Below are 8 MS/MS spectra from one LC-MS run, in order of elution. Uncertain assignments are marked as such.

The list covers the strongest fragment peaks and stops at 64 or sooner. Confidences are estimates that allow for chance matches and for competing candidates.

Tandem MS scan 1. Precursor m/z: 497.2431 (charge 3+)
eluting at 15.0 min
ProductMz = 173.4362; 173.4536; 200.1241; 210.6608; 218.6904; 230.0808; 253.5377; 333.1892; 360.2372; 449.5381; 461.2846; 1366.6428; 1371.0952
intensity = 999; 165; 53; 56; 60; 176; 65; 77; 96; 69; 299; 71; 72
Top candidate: YM(+15.99)EKM(+15.99)SNLTGRK (60%)
Annotated peaks:
| m/z | ion |
|---|---|
| 461.2846 | y4 |
| 360.2372 | y3 |

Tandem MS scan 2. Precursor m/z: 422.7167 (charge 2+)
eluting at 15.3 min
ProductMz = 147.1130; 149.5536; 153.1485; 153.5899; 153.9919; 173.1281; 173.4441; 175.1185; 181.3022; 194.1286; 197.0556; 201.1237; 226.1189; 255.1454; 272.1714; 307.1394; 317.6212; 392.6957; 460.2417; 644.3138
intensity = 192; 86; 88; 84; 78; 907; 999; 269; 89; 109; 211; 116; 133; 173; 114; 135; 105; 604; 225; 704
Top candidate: SLGSNNPR (60%)
Annotated peaks:
| m/z | ion |
|---|---|
| 173.1281 | a2 |
| 644.3138 | y6 |
| 175.1185 | y1 |
| 255.1454 | y2-17 |
| 201.1237 | b2 |
| 272.1714 | y2 |

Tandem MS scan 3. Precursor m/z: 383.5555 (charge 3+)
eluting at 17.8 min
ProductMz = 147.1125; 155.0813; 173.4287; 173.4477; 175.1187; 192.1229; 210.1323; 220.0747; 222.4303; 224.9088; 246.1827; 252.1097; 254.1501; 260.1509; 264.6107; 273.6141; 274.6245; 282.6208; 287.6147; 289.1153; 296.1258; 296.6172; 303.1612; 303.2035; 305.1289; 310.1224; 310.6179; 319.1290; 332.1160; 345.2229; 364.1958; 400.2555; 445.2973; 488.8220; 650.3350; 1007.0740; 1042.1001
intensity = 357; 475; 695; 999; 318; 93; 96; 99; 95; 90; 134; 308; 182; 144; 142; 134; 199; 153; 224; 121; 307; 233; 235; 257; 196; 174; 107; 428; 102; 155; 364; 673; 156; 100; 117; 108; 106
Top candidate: NHKGVNVPGVK (90%)
Theoretical neutral mass: 1147.6462 Da
Precursor error: -1.3 ppm
Source protein: Pyruvate kinase (pyk, Q180P2)
Annotated peaks:
| m/z | ion |
|---|---|
| 400.2555 | y4 |
| 147.1125 | y1 |
| 252.1097 | b2 |
| 303.2035 | y3 |
| 254.1501 | int VPG |
| 246.1827 | y2 |
| 650.3350 | b6 |

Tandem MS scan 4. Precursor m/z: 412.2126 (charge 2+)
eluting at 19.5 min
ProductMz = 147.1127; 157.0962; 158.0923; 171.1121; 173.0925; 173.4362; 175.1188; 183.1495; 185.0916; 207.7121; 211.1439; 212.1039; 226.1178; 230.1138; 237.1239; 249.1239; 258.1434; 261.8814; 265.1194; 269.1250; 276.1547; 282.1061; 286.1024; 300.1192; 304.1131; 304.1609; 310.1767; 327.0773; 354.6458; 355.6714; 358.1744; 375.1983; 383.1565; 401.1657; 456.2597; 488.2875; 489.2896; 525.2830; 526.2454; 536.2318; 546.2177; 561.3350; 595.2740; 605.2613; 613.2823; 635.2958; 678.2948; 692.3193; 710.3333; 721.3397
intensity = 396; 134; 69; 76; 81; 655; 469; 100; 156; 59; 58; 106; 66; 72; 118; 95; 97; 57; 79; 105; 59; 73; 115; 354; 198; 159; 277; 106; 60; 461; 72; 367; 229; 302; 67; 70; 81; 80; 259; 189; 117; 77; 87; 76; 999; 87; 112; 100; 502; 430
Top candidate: LPSDTYK (85%)
Theoretical neutral mass: 822.4123 Da
Precursor error: -2.0 ppm
Source protein: DNA gyrase subunit A (gyrA, Q18C90)
Annotated peaks:
| m/z | ion |
|---|---|
| 613.2823 | y5 |
| 710.3333 | y6 |
| 355.6714 | y6^2 |
| 147.1127 | y1 |
| 300.1192 | int PSD |
| 401.1657 | int PSDT |
| 310.1767 | y2 |
| 526.2454 | y4 |
| 304.1131 | int SDT |
| 286.1024 | int SDT-18 |
| 692.3193 | y6-18 |
| 183.1495 | a2 |
| 595.2740 | y5-18 |
| 282.1061 | int PSD-18 |
| 211.1439 | b2 |

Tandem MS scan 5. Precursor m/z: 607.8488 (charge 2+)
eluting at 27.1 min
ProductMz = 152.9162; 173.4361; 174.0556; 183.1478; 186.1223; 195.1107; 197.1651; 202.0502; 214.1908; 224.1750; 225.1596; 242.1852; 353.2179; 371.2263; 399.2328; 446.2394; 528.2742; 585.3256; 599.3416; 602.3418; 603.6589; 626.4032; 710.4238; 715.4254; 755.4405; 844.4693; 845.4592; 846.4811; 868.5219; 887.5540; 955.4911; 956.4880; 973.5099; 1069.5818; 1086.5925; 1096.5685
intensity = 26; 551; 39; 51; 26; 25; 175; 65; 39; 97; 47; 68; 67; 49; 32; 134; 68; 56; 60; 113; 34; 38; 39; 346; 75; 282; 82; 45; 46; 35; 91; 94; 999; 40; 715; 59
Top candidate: KLENNNKNIK (60%)
Annotated peaks:
| m/z | ion |
|---|---|
| 973.5099 | y8 |
| 1086.5925 | y9 |
| 844.4693 | y7 |
| 224.1750 | b2-18 |
| 956.4880 | y8-17 |
| 955.4911 | b8 |
| 242.1852 | b2 |
| 353.2179 | b3-18 |
| 599.3416 | prec-17^2 |
| 371.2263 | b3 |
| 225.1596 | b2-17 |
| 1069.5818 | y9-17 |
| 214.1908 | a2 |

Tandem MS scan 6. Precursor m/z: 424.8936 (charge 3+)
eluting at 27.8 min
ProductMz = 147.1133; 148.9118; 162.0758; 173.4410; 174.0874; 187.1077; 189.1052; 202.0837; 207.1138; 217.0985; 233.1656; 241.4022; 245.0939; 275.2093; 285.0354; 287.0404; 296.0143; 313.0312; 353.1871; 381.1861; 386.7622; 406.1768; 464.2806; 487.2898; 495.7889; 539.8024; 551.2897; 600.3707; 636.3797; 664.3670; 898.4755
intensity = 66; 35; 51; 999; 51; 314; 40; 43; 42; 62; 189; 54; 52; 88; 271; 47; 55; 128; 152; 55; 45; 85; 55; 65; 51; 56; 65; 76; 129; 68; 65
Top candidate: LFNSFLM(+15.99)EKK (90%)
Theoretical neutral mass: 1271.6584 Da
Precursor error: +0.5 ppm
Source protein: DNA topoisomerase 3 (topB2, Q185E5)
Annotated peaks:
| m/z | ion |
|---|---|
| 233.1656 | a2 |
| 275.2093 | y2 |
| 600.3707 | y5-64 |
| 664.3670 | y5 |
| 147.1133 | y1 |
| 487.2898 | y4-64 |
| 898.4755 | y7 |
| 551.2897 | y4 |

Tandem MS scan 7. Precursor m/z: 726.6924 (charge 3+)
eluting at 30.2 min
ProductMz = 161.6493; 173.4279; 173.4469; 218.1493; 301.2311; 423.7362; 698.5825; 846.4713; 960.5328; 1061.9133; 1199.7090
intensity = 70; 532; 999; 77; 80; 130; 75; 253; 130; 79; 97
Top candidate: NQNKNQETFNNPFAEALAK (60%)
Annotated peaks:
| m/z | ion |
|---|---|
| 846.4713 | y8 |
| 423.7362 | y8^2 |
| 960.5328 | y9 |
| 218.1493 | y2 |

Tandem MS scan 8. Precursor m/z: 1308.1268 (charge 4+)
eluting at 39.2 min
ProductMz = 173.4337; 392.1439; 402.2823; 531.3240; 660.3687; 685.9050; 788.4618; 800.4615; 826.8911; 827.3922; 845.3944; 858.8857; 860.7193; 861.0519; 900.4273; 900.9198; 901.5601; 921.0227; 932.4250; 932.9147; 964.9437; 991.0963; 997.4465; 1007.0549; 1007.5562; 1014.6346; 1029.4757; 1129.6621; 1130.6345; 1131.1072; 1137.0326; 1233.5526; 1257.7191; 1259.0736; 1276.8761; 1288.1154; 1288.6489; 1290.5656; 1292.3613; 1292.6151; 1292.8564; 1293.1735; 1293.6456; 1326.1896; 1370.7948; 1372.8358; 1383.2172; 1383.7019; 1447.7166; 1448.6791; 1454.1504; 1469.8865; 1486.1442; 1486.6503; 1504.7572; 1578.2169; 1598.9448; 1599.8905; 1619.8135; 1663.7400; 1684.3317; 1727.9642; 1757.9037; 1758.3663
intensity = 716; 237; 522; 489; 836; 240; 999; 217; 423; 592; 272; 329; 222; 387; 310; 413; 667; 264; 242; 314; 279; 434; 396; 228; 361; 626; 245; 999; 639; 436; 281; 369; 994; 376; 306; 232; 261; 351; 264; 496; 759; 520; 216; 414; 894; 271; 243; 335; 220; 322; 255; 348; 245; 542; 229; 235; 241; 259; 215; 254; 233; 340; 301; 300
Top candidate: unknown

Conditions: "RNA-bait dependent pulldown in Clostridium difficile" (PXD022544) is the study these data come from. Biological source: Clostridioides difficile 630. RNA-binding proteins of Clostridium difficile strain 630 were captured from cell lysate with biotinylated bait RNAs on streptavidin beads and identified by mass spectrometry. Bait RNAs coupled to adaptor-biotin streptavidin Dynabeads M-270; lysate applied, washed, eluted with LDS sample buffer; LC-MS/MS on Orbitrap Fusion. Conditions of this sample: strain: 630; material: cell lysate; extract: RNA-bait pull-down eluate (streptavidin beads). Proteins were digested with trypsin. How were the spectra acquired? On Orbitrap Fusion, using HCD.